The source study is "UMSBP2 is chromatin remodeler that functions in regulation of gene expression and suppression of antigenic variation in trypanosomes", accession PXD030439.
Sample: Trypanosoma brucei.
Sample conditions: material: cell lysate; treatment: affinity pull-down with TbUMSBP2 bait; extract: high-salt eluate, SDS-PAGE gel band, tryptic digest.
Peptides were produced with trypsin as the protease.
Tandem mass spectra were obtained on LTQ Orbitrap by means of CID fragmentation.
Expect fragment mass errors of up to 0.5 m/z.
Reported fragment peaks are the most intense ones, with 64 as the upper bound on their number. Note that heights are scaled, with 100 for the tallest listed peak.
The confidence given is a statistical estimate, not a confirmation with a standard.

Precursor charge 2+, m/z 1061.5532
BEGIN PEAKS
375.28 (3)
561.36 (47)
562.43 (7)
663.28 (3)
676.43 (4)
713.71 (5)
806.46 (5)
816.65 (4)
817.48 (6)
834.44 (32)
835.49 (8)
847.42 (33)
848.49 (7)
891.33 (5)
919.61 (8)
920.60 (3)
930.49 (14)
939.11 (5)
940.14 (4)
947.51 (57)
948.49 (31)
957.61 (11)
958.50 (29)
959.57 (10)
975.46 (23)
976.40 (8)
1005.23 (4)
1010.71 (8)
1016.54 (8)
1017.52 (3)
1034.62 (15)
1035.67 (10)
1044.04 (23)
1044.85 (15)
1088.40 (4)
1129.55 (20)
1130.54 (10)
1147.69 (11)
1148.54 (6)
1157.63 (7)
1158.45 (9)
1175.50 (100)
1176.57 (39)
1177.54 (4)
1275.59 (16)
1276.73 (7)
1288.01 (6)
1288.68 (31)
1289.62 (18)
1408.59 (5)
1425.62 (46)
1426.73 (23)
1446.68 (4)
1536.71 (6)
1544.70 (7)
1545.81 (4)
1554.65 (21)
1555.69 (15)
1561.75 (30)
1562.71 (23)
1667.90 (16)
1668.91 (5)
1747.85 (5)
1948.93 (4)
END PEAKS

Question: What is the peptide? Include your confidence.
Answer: LNNILEHISIQGNDGETVR - 99%

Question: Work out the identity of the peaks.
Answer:
* 375.28 = y3
* 561.36 = y5
* 562.43 = y5 isotope
* 676.43 = y6
* 806.46 = a7
* 817.48 = b7-NH3
* 834.44 = b7
* 835.49 = b7 isotope
* 847.42 = y8
* 848.49 = y8 isotope
* 919.61 = a8
* 930.49 = b8-NH3
* 939.11 = y17-H2O^2
* 947.51 = b8
* 948.49 = b8 isotope
* 958.50 = y9-NH3
* 959.57 = y9-NH3 isotope
* 975.46 = y9
* 976.40 = y9 isotope
* 1005.23 = y18^2
* 1016.54 = b9-H2O
* 1034.62 = b9
* 1035.67 = b9 isotope
* 1088.40 = y10
* 1129.55 = b10-H2O
* 1130.54 = b10-H2O isotope
* 1147.69 = b10
* 1148.54 = b10 isotope
* 1157.63 = y11-H2O
* 1158.45 = y11-NH3
* 1175.50 = y11
* 1176.57 = y11 isotope
* 1275.59 = b11
* 1276.73 = b11 isotope
* 1288.68 = y12
* 1289.62 = y12 isotope
* 1408.59 = y13-NH3
* 1425.62 = y13
* 1426.73 = y13 isotope
* 1446.68 = b13
* 1536.71 = y14-H2O
* 1544.70 = b14-NH3
* 1545.81 = b14-NH3 isotope
* 1554.65 = y14
* 1555.69 = y14 isotope
* 1561.75 = b14
* 1562.71 = b14 isotope
* 1667.90 = y15
* 1668.91 = y15 isotope
* 1747.85 = b16

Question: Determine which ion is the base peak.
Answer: Assignment for m/z 1175.50: y11, i.e. the last 11 residues (SIQGNDGETVR), charge 1+.

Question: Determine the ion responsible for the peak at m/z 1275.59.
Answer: The peak at m/z 1275.59 belongs to b11, i.e. the first 11 residues (LNNILEHISIQ), charge 1+.